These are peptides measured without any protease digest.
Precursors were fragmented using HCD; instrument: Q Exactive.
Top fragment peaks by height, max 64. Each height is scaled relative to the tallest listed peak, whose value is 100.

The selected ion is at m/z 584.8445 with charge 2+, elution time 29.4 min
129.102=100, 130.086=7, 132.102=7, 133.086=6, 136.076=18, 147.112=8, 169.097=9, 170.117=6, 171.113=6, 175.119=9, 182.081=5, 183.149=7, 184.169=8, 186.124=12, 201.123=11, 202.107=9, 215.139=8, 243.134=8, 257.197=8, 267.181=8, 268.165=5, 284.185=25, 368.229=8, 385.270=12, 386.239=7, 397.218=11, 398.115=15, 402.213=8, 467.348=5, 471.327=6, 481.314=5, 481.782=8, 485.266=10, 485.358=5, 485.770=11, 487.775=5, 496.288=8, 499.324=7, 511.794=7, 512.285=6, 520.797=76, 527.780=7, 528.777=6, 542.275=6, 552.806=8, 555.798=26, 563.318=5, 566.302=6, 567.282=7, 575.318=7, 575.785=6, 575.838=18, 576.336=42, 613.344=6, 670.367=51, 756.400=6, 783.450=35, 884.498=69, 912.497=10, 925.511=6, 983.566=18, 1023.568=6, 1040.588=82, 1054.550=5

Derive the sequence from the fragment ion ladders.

For precursor m/z 584.8445 and charge 2+: neutral mass 1167.674 Da.

y ions in order from the C-terminus, measured from water plus a proton (19.018):
y1 147.112: +128.094 = K
y ion 613.344: +466.232 = unidentified residues
y ion 670.367: +57.023 = G
y ion 783.450: +113.083 = L/I
y ion 884.498: +101.048 = T
y ion 983.566: +99.068 = V
y ion 1040.588: +57.022 = G
What remains between the final y ion and the whole peptide (MH+)? 128.09 = K

b ions, from the N-terminus, starting at a proton (1.007):
b2 186.124: +185.117 = a gap consistent with G + K
b4 386.239: +200.115 = a gap consistent with L/I + S, or T + V
b5 499.324: +113.085 = L/I

Reading, N- to C-terminus: KGVTLG[466.232]K (unresolved stretches are given as masses). I and L are not distinguished.

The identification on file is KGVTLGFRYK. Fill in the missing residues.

- FRY: calculated 466.233, observed 466.232
The whole peptide comes to 1167.676 Da, against 1167.674 measured.

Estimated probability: 0.99
Assignments: 129.102 y1-H2O; 130.086 y1-NH3; 136.076 Imm-Y; 147.112 y1; 169.097 b2-NH3; 171.113 int LG; 186.124 b2; 201.123 int VT; 215.139 int TL; 257.197 a3; 267.181 b3-H2O; 268.165 b3-NH3; 368.229 b4-H2O; 386.239 b4; 471.327 a5; 481.314 b5-H2O; 499.324 b5; 511.794 b9 2+; 512.285 y9-NH3 2+; 520.797 y9 2+; 575.838 prec-H2O 2+; 576.336 prec-NH3 2+; 613.344 y4; 670.367 y5; 783.450 y6; 884.498 y7; 983.566 y8; 1023.568 y9-NH3; 1040.588 y9